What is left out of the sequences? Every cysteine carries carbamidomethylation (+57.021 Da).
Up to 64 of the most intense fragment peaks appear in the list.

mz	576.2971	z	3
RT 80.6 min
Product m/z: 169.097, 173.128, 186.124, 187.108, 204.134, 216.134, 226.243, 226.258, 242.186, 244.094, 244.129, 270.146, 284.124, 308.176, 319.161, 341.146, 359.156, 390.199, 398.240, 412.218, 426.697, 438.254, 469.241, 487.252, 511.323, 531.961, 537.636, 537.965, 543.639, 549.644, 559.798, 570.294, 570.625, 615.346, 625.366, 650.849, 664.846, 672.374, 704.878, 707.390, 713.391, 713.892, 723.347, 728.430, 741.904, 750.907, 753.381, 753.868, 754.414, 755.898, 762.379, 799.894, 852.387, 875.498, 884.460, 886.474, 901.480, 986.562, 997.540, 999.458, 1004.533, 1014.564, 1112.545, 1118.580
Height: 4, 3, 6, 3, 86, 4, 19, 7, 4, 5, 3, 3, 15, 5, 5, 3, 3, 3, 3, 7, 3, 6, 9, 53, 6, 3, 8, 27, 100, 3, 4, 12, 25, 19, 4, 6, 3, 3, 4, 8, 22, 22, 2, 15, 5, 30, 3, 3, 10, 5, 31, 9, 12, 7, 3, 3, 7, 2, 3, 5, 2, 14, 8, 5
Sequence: KSLS[+79.9663]INEFLKPADGK (confidence 99%)
Modifications: phosphorylation on S4 | Chemical formula: C74H124N19O26P | Error: -0.5 ppm | Intensity explained: 86% | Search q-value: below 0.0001 | Residues the ladder does not order: L3-I5, G14-K15
Peak annotations: parent-H3PO4+++ 543.639; y2 204.134; y5 487.252; b13++ 762.379; y14-H3PO4++ 750.907; parent-NH3+++ 570.625; b13-H3PO4++ isotope 713.892; b13-H3PO4++ 713.391; y6 615.346; internal PAD 284.124; y7 728.430; b9-H3PO4 1014.564; parent-H2O+++ 570.294; b7 852.387; b7-H3PO4 754.414; y14++ 799.894; y5-H2O 469.241; y13-H3PO4++ 707.390; b9 1112.545; internal KPAD 412.218; y8 875.498; b8-H3PO4 901.480; y2-H2O 186.124; y12-H3PO4++ 650.849; y8++ 438.254; b5-H3PO4 511.323; y10 1118.580; y3 319.161; b14-H3PO4++ 741.904; internal NE 244.094; b8 999.458; y6++ 308.176; y10++ 559.798; b2 216.134; b6-H3PO4 625.366; internal LK 242.186; internal PA 169.097; b13-NH3++ 753.868; y4 390.199; y2-NH3 187.108; b4-H3PO4 398.240; internal PADG 341.146; y5++ 244.129; b13-H2O++ 753.381; b7++ 426.697; y9 1004.533; b6 723.347

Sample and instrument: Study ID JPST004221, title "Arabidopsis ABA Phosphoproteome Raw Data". Source organism: Arabidopsis thaliana. Conditions of this sample: strain: Col-0; genotype: wild type; material: shoot; treatment: abscisic acid (ABA); dose: 50 µM; time: 90 min; extract: phosphopeptide enrichment (HAMMOC). Digestion: trypsin. Acquisition: HCD on Q Exactive.